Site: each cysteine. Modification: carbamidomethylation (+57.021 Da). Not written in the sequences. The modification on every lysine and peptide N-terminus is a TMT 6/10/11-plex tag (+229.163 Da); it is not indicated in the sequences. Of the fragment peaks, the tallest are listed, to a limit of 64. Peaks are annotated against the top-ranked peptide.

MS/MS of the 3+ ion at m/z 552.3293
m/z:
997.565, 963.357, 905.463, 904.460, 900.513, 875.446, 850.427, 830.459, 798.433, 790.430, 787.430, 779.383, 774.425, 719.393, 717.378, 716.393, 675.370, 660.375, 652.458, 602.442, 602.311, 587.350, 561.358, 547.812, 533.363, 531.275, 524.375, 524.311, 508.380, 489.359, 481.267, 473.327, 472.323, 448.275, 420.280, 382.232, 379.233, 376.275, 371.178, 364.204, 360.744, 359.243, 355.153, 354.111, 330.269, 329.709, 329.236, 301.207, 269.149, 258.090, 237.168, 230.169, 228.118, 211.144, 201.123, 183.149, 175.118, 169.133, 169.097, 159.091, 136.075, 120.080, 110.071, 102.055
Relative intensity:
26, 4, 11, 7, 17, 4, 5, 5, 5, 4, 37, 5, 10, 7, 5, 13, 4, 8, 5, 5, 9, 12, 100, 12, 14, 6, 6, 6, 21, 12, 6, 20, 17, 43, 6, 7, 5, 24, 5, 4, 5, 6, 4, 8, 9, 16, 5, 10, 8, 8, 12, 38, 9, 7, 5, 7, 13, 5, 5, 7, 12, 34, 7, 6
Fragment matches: 102.055 = imm. E, 120.080 = imm. F, 175.118 = y1, 183.149 = int(IP-CO), 211.144 = int(IP), 230.169 = cleaved tag, 301.207 = b1, 359.243 = y3, 379.233 = int(PPLA), 420.280 = a2, 448.275 = b2, 472.323 = y4, 533.363 = a3, 547.812 = y10^2, 561.358 = b3, 587.350 = y5, 716.393 = y6, 787.430 = y7, 900.513 = y8, 997.565 = y9
Suggested sequence: AFIPPLAEDLLAR
Match confidence: 99%
PTMs: only the fixed ones; Molecular formula: C75[13C]4H128N17[15N]O20; Bond coverage: 11 of 12; Protein match: ArfGAP with RhoGAP domain, ankyrin repeat and PH domain 1 (ARAP1, A0ABI7ZJL3); Taxon: Felis catus

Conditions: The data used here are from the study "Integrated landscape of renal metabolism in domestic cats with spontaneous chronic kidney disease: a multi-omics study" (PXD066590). The sample was sourced from Felis catus. Recorded for this sample: material: kidney cortex. Peptides were produced with trypsin as the protease. The instrument was Orbitrap Fusion Lumos.